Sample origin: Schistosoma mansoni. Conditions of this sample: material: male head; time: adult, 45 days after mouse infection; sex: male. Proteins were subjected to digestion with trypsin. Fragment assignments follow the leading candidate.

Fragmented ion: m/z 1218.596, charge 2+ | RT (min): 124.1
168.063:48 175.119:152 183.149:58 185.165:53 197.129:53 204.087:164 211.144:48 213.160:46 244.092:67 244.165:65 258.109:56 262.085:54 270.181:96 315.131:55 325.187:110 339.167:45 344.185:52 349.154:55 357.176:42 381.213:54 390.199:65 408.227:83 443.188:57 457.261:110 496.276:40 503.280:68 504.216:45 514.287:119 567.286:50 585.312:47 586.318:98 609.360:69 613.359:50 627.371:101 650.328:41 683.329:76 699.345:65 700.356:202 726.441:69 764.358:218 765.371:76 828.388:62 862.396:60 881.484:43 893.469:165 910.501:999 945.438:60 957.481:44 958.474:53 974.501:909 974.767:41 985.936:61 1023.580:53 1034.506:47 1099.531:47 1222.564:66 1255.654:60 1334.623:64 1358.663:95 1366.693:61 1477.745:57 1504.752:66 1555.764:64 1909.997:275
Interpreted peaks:
185.165 a2
213.160 b2
258.109 int(GAE)
270.181 b3
315.131 int(AEN)
325.187 int(PIN)
339.167 int(LNE-H2O)
349.154 int(NAY)
357.176 int(LNE)
390.199 y3
503.280 y4
504.216 int(M[+15.9949]LNE)
585.312 int(PINM[+15.9949]L)
586.318 y5-CH4SO
764.358 y6
910.501 y8-CH4SO
957.481 y8-NH3
974.501 y8
1023.580 y9-CH4SO
Putative peptide: LVGAENAYTAQC[+57.0215]ALPINM[+15.9949]LNEK, 90%
Molecular formula: C104H170N28O35S2 | Monoisotopic mass: 2435.1825 Da | Bonds covered: 6 of 21 | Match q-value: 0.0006 | From protein: Innexin (inx, G4V7R3) | Residues: 308-329